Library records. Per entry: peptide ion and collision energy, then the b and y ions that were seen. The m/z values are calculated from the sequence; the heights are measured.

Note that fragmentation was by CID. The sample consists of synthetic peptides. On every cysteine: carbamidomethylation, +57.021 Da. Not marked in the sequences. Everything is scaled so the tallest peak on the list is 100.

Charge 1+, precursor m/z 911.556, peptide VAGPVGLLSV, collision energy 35
318.20 1 y3
325.19 4 b4
424.26 14 b5
431.29 1 y4
481.28 5 b6
488.31 3 y5
587.38 1 y6
594.36 41 b7
684.43 15 y7
707.45 100 b8
741.45 55 y8
794.48 17 b9
812.49 3 y9

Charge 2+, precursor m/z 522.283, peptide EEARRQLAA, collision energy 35
161.09 2 y2
259.09 1 b2
274.18 1 y3
279.67 1 y5++
321.67 3 b5++
330.13 1 b3
357.72 7 y6++
385.70 6 b6++
393.24 100 y7++
402.23 1 y4
442.24 9 b7++
457.76 41 y8++
477.76 29 b8++
558.34 4 y5
642.33 2 b5
714.44 1 y6
770.39 1 b6
785.47 1 y7
883.47 1 b7
914.52 1 y8

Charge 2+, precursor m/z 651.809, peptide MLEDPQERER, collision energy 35
245.13 1 b2
304.16 1 y2
359.19 1 y5++
374.17 1 b3
407.71 100 y6++
460.26 3 y3
465.23 8 y7++
489.20 2 b4
500.23 1 b8++
529.75 1 y8++
564.75 1 b9++
586.25 1 b5
586.29 1 y9++
589.31 1 y4
714.31 1 b6
717.36 1 y5
814.42 4 y6
843.36 2 b7
929.44 1 y7
999.46 1 b8
1058.49 1 y8
1128.50 3 b9

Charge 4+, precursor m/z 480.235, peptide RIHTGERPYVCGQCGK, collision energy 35
136.42 1 b3+++
147.11 11 y1
170.10 1 b4+++
189.11 4 b5+++
204.13 22 b3++
204.13 22 y2
232.13 18 b6+++
246.62 7 y4++
254.65 10 b4++
270.19 12 b2
275.13 5 y5++
283.16 5 b5++
284.16 3 b7+++
316.51 5 b8+++
347.69 10 b6++
355.14 53 y6++
364.16 26 y3
403.89 41 b10+++
404.68 11 y7++
407.25 68 b3
425.74 13 b7++
457.23 64 b11+++
470.88 100 y12+++
474.26 93 b8++
476.24 2 b12+++
486.21 1 y8++
492.22 15 y4
504.56 38 y13+++
508.30 6 b4
534.73 12 y9++
549.24 99 y5
550.25 30 y14+++
555.79 47 b9++
565.32 23 b5
587.94 24 y15+++
591.28 25 b15+++
605.33 94 b10++
677.31 33 y11++
685.34 12 b11++
694.36 5 b6
705.82 68 y12++
709.28 72 y6
713.85 18 b12++
756.34 34 y13++
777.88 10 b13++
808.34 5 y7
881.41 2 y15++
971.41 1 y8
1068.46 2 y9
1209.65 1 b10

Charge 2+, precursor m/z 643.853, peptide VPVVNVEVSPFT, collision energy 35
197.13 1 b2
267.13 5 y2
296.20 4 b3
364.19 69 y3
395.27 2 b4
451.22 83 y4
509.31 6 b5
550.29 7 y5
608.38 32 b6
679.33 23 y6
737.42 14 b7
778.40 3 y7
836.49 100 b8
892.44 3 y8
923.52 78 b9
991.51 4 y9
1020.57 1 b10
1090.58 1 y10
1167.64 9 b11
1187.63 1 y11

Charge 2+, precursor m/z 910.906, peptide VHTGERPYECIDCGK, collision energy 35
338.18 5 b3
364.16 54 y3
389.20 2 b7++
395.20 1 b4
441.18 1 y7++
479.19 20 y4
524.25 6 b5
535.26 1 b9++
571.24 2 y9++
592.28 5 y5
615.27 5 b10++
649.29 2 y10++
671.81 3 b11++
680.35 27 b6
713.81 1 y11++
729.33 12 b12++
742.32 9 y12++
752.31 30 y6
777.40 2 b7
792.84 32 y13++
809.34 18 b13++
837.85 24 b14++
861.37 27 y14++
881.35 10 y7
940.46 13 b8
1044.41 2 y8
1069.51 40 b9
1141.47 32 y9
1229.54 7 b10
1297.57 19 y10
1342.62 26 b11
1426.61 2 y11
1457.65 100 b12
1483.63 12 y12
1584.68 18 y13
1617.68 4 b13
1674.70 4 b14
1721.74 1 y14

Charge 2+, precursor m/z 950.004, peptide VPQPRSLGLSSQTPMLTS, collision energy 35
320.18 3 y3
325.19 2 b3
422.24 1 b4
518.30 2 b10++
548.27 53 y5
578.34 6 b5
625.85 3 b12++
649.32 20 y6
665.37 6 b6
676.37 11 b13++
724.90 6 b14++
739.39 7 y14++
777.38 11 y7
778.46 26 b7
787.91 42 y15++
790.42 37 b15++
835.48 14 b8
846.96 97 b16++
851.94 11 y16++
864.41 14 y8
897.48 90 b17++
900.47 38 y17++
1035.59 15 b10
1064.53 8 y10
1121.55 11 y11
1122.63 14 b11
1234.63 8 y12
1250.69 36 b12
1321.67 2 y13
1351.73 100 b13
1448.79 1 b14
1477.77 3 y14
1574.82 19 y15
1579.83 5 b15
1692.91 2 b16
1702.88 2 y16

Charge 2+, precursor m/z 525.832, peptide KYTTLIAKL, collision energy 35
260.20 22 y2
279.20 1 y5++
292.17 14 b2
304.18 1 b5++
331.23 23 y3
360.72 1 b6++
380.25 1 y7++
393.21 4 b3
396.24 1 b7++
444.32 12 y4
460.28 18 b8++
461.78 1 y8++
494.26 8 b4
557.40 5 y5
607.34 16 b5
658.45 11 y6
720.43 53 b6
759.50 56 y7
791.47 100 b7
919.56 20 b8
922.56 99 y8

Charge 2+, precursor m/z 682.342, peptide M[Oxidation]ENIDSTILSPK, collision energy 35
244.17 12 y2
277.09 19 b2
329.71 1 y6++
331.20 43 y3
373.23 3 y7++
391.13 19 b3
444.28 12 y4
487.28 1 y9++
504.21 38 b4
557.37 9 y5
619.24 17 b5
658.41 10 y6
706.27 3 b6
745.45 27 y7
807.32 2 b7
860.47 100 y8
920.40 6 b8
973.56 36 y9
1033.49 24 b9
1087.60 43 y10
1120.52 12 b10
1216.64 4 y11
1217.57 3 b11

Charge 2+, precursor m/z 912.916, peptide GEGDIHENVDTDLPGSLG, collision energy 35
276.16 1 y3
333.18 1 y4
359.12 1 b4
430.23 58 y5
472.20 1 b5
476.21 1 b9++
543.31 10 y6
584.25 1 b11++
609.26 1 b6
641.76 1 b12++
658.34 2 y7
677.32 1 y13++
698.30 3 b13++
733.86 2 y14++
738.31 4 b7
746.83 5 b14++
759.39 3 y8
775.34 5 b15++
791.37 1 y15++
818.86 40 b16++
819.88 8 y16++
852.35 9 b8
874.42 7 y9
875.40 63 b17++
951.42 14 b9
973.48 2 y10
1066.44 9 b10
1087.53 1 y11
1167.49 5 b11
1216.57 1 y12
1282.52 13 b12
1353.63 1 y13
1395.60 100 b13
1466.71 1 y14
1492.66 1 b14
1549.68 1 b15
1636.71 1 b16
1638.76 1 y16

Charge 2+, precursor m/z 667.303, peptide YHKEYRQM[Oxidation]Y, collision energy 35
301.13 100 b2
329.12 1 y2
429.22 11 b3
439.22 3 b6++
457.18 2 y3
503.25 3 b7++
517.24 17 y7++
558.27 18 b4
576.77 25 b8++
585.77 49 y8++
613.28 10 y4
721.33 8 b5
776.34 34 y5
877.43 6 b6
905.38 64 y6
1005.49 1 b7
1033.48 97 y7

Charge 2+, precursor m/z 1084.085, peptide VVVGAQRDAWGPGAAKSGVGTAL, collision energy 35
355.23 1 b4
361.21 1 y4
426.27 2 b5
460.28 1 y5
466.26 2 y11++
517.30 3 y6
543.30 1 y13++
554.33 1 b6
570.30 2 b11++
604.33 8 y7
636.34 1 y14++
647.34 2 b13++
682.86 3 b14++
710.43 13 b7
718.38 3 b15++
729.37 3 y16++
732.43 21 y8
782.42 8 b16++
803.46 17 y9
807.42 6 y17++
825.46 100 b8
854.45 12 b18++
871.45 3 y18++
874.50 8 y10
896.49 56 b9
903.98 11 b19++
906.97 4 y19++
931.52 4 y11
932.49 4 b20++
935.48 23 y20++
983.02 5 b21++
985.02 37 y21++
1018.54 15 b22++
1028.57 46 y12
1034.55 4 y22++
1085.59 1 y13
1139.60 81 b11
1236.65 5 b12
1271.67 18 y14
1293.67 11 b13
1342.71 44 y15
1364.71 44 b14
1435.74 48 b15
1457.74 6 y16
1563.84 37 b16
1613.84 4 y17
1650.87 6 b17
1707.89 1 b18
1741.90 2 y18
1806.96 1 b19
1812.94 1 y19
1863.98 1 b20
1869.96 2 y20
1969.03 1 y21

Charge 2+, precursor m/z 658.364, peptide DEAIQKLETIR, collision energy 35
245.08 19 b2
288.20 16 y2
316.11 34 b3
316.19 34 y5++
343.18 10 b6++
380.24 8 y6++
389.25 15 y3
429.20 19 b4
444.27 20 y7++
464.24 14 b8++
514.77 18 b9++
518.29 33 y4
536.33 43 y9++
557.26 13 b5
571.31 9 b10++
600.85 78 y10++
631.38 100 y5
685.35 3 b6
759.47 32 y6
798.44 12 b7
887.53 41 y7
927.48 13 b8
1000.61 24 y8
1028.53 14 b9
1071.65 22 y9
1141.61 19 b10